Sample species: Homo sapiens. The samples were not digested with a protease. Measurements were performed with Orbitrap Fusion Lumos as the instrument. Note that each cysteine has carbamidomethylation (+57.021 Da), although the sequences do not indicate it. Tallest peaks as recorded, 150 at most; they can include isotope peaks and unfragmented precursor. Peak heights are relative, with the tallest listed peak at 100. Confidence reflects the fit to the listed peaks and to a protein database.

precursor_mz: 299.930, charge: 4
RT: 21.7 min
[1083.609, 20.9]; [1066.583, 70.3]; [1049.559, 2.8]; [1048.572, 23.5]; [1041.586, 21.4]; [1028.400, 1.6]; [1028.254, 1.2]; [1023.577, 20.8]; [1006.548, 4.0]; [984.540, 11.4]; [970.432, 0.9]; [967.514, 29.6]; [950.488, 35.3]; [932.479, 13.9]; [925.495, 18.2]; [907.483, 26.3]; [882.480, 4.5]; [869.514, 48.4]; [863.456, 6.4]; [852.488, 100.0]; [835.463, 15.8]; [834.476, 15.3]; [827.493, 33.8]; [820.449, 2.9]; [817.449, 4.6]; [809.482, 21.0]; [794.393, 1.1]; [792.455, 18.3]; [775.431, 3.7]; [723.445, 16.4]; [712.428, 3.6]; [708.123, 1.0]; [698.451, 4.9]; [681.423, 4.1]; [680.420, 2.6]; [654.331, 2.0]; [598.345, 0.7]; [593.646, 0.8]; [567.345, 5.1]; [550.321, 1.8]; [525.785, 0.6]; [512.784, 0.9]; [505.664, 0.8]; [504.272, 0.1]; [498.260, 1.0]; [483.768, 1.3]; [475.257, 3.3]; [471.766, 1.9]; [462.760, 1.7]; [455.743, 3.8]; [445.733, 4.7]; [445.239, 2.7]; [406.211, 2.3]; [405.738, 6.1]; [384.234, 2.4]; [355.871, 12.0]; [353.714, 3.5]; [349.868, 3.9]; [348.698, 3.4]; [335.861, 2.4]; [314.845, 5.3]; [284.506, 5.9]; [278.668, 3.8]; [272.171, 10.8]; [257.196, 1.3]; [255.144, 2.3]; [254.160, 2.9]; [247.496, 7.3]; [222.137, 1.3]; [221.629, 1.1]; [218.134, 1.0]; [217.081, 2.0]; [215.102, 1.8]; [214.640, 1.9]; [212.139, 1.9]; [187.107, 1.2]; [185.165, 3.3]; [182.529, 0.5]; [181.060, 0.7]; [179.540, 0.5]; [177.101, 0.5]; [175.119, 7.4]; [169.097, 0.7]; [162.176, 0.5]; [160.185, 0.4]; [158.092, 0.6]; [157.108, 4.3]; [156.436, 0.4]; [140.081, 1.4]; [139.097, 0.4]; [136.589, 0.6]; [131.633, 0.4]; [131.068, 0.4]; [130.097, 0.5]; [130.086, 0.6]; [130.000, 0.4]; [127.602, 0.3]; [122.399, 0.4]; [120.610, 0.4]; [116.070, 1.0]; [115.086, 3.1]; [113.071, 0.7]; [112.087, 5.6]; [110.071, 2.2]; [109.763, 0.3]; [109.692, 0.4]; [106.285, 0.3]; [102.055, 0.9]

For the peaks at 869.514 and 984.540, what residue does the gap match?
gap=115.026; residue=aspartate (D); residue mass=115.027

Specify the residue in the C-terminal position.
Residue: arginine (R).

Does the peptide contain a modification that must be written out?
No modification to report.

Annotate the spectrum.
175.119 [y1 +R]; 272.171 [y2 +P]; 136.589 [y2^2+]; 214.640 [y3^2+ +R]; 247.496 [y5^3+ +RR]; 869.514 [y6 +E]; 218.134 [y6^4+]; 984.540 [y7 +D]; 1083.609 [y8 +V]; 157.108 [y1-18]; 158.092 [y1-17]; 254.160 [y2-18]; 255.144 [y2-17]; 567.345 [y4-17]; 723.445 [y5-17]; 852.488 [y6-17]; 967.514 [y7-17]; 483.768 [y7-18^2+]; 1066.583 [y8-17]; 185.165 [a2]; 187.107 [internal-VD-28]; 215.102 [internal-VD]; 102.055 [imm. E]; 112.087 [imm. R-17]

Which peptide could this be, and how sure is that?
IVDERRRPR
P(correct): 99%